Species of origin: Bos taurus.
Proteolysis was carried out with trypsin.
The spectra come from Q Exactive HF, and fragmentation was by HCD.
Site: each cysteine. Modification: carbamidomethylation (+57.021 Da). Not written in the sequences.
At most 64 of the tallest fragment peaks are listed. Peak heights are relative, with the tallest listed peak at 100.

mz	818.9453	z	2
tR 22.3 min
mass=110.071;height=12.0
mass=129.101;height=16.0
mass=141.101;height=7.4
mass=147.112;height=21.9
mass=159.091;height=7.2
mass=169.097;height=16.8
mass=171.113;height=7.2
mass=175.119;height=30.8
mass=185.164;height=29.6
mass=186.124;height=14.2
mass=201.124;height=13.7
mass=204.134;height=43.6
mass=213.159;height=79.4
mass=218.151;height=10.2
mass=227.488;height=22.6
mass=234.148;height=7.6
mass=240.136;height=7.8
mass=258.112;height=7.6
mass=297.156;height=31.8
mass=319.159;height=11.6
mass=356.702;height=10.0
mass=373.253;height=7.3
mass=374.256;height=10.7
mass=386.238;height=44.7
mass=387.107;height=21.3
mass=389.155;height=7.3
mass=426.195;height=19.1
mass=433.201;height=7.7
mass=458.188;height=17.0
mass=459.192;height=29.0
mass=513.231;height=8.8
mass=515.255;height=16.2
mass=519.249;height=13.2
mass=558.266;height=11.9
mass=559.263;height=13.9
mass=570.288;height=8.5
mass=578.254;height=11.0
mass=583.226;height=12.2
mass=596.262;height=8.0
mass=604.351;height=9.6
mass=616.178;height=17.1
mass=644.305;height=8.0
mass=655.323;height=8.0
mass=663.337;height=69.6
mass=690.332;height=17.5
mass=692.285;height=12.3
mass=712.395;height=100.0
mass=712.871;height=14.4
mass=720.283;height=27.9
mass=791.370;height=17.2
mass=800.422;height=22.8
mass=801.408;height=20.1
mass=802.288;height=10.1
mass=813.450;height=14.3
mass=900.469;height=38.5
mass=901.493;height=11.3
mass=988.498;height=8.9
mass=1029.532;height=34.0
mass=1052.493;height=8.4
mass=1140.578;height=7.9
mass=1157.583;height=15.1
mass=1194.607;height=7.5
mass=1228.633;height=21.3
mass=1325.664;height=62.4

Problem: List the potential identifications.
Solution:
  VLVPAQESTPGTAPAAK - 0.99

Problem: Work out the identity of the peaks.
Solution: 129.101 -> y1-H2O | 141.101 -> internal-PA-CO | 147.112 -> y1 | 169.097 -> internal-PA | 185.164 -> a2 | 201.124 -> y2-NH3 | 213.159 -> b2 | 218.151 -> y2 | 240.136 -> internal-APA | 297.156 -> internal-PAQ | 356.702 -> y8(2+) | 386.238 -> y4 | 426.195 -> internal-PAQE | 513.231 -> internal-PAQES | 515.255 -> y11(2+) | 570.288 -> y12-H2O(2+) | 663.337 -> y14(2+) | 712.395 -> y8 | 712.871 -> y15(2+) | 813.450 -> y9 | 900.469 -> y10 | 1029.532 -> y11 | 1157.583 -> y12 | 1228.633 -> y13 | 1325.664 -> y14